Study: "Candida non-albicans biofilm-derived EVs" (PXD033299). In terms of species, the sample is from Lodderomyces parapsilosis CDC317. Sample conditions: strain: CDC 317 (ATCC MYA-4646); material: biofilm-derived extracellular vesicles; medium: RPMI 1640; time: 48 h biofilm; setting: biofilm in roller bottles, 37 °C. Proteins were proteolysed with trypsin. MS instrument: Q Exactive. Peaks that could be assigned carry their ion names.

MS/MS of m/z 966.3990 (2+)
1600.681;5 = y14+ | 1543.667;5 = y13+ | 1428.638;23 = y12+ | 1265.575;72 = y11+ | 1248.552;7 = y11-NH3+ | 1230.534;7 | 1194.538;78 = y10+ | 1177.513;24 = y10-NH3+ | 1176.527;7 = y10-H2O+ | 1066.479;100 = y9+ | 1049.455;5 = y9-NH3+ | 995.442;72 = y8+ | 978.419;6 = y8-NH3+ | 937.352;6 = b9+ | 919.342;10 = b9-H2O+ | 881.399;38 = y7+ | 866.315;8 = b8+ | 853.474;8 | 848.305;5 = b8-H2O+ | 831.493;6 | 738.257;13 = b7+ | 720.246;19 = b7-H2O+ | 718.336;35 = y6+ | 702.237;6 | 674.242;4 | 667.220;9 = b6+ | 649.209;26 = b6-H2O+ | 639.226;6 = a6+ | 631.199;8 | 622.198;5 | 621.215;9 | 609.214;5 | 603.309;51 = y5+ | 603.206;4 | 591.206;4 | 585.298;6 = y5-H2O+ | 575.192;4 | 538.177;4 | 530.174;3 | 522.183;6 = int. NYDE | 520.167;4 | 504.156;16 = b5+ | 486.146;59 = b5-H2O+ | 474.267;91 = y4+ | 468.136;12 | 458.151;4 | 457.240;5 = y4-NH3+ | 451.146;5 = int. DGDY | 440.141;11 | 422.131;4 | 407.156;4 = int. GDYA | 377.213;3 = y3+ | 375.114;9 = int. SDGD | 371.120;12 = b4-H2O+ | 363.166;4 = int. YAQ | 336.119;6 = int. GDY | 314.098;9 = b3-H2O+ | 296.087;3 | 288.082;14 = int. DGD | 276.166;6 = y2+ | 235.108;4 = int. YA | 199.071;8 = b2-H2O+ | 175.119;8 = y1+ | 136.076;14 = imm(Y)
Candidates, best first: {"ESDGDYAQANYDEPTTR": "firm, 99%"}
PTMs: none
Theoretical neutral mass: 1930.7817 Da
Precursor error: +0.9 ppm
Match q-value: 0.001
From protein: Uncharacterized protein (CPAR2_301150, G8B927)
Location: 239-255
Organism: Candida parapsilosis
Neutral mass: 1930.783 Da
Order not shown by the fragments: E1-D3